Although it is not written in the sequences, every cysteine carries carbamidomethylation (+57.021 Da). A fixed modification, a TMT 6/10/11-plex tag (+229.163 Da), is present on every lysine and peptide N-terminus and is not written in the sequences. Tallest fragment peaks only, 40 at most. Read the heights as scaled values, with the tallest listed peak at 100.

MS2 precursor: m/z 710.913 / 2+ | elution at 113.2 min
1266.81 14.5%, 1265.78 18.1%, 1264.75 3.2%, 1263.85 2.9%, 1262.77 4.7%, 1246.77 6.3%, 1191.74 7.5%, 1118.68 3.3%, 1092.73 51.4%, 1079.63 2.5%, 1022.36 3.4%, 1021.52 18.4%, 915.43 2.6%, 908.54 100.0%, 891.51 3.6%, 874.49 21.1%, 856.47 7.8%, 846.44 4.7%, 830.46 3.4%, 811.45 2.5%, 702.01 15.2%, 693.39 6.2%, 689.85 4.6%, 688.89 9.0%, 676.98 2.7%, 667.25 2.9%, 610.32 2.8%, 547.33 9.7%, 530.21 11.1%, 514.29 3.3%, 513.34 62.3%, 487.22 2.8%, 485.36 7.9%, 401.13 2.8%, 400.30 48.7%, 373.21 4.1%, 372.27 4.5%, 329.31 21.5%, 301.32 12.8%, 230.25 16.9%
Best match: VALPTYPFQR
Reliability: near certain, 99%
Modified residues: only the fixed ones
Molecular formula: C65[13C]4H106N15[15N]O16
Species: Paratrimastix pyriformis
Neutral mass: 1419.811 Da
Labelled peaks:
1266.81 14.5% ?, 1265.78 18.1% ?, 1264.75 3.2% ?, 1263.85 2.9% ?, 1262.77 4.7% ?, 1246.77 6.3% b(9), 1191.74 7.5% ?, 1118.68 3.3% b(8), 1092.73 51.4% y(9), 1079.63 2.5% ?, 1022.36 3.4% y(8) iso1, 1021.52 18.4% y(8), 915.43 2.6% ?, 908.54 100.0% y(7), 891.51 3.6% y(7)-NH3, 874.49 21.1% b(6), 856.47 7.8% b(6)-H2O, 846.44 4.7% ?, 830.46 3.4% ?, 811.45 2.5% y(6), 702.01 15.2% p-H2O(2+), 693.39 6.2% ?, 689.85 4.6% ?, 688.89 9.0% ?, 676.98 2.7% ?, 667.25 2.9% ?, 610.32 2.8% b(4), 547.33 9.7% y(4), 530.21 11.1% y(4)-NH3, 514.29 3.3% b(3) iso1, 513.34 62.3% b(3), 487.22 2.8% ?, 485.36 7.9% a(3), 401.13 2.8% b(2) iso1, 400.30 48.7% b(2), 373.21 4.1% ?, 372.27 4.5% a(2), 329.31 21.5% b(1), 301.32 12.8% a(1), 230.25 16.9% ?

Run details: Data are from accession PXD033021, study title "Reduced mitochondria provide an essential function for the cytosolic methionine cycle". The specimen is from Paratrimastix pyriformis. Sample conditions: material: cells; tmt channels: differential centrifugation subcellular fractions (LOPIT). Proteins were digested with trypsin. Acquisition details: instrument Orbitrap Fusion, fragmentation CID. The fragment scans are low resolution (about ±0.5 m/z).